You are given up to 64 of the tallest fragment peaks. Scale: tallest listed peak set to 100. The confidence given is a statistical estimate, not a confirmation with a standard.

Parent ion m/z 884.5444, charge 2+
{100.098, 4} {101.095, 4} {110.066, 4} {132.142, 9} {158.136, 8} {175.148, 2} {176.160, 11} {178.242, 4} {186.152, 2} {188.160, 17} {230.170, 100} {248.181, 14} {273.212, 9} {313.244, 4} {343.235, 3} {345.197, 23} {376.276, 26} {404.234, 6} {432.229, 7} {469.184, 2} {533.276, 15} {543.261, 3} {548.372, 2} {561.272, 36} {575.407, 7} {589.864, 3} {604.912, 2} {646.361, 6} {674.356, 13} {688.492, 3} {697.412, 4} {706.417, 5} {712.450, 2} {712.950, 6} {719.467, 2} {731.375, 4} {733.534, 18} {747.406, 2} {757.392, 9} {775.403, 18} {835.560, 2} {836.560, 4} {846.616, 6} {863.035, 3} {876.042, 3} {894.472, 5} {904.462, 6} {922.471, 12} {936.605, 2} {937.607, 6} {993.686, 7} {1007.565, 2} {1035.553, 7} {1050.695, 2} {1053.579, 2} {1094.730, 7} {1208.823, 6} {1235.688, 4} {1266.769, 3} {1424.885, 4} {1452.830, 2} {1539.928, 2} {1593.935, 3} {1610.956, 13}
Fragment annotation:
- tag ion, 230.170
- b1, 345.197
- y1, 376.276
- a2, 404.234
- b2, 432.229
- a3, 533.276
- b3-18, 543.261
- b3, 561.272
- a4, 646.361
- b4, 674.356
- y8^2, 712.450
- TFIK(+229.16) internal, 719.467
- y2, 733.534
- a5, 747.406
- b5-18, 757.392
- b5, 775.403
- y3, 846.616
- a6, 894.472
- b6-18, 904.462
- b6, 922.471
- y4, 993.686
- a7, 1007.565
- b7, 1035.553
- y5, 1094.730
Peptide: (+229.16)-DSEITFIK(+229.16)K(+229.16) [99%]
PTMs: a TMT 6/10/11-plex tag on the N-terminus, a TMT 6/10/11-plex tag on K8 and a TMT 6/10/11-plex tag on K9 | Calculated mass: 1767.0751 Da | Error: -0.5 ppm | Explained intensity: 64% | Cleavages seen: 8 of 8 | From protein: Complement C5 (C5, P01031) | Residues the ladder does not order: none

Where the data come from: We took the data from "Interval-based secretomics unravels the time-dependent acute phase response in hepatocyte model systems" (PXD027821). The sample was taken from Homo sapiens. Sample details: material: secretome (cell culture supernatant). Protease: trypsin. The mass spectrometer used for acquisition was Q Exactive.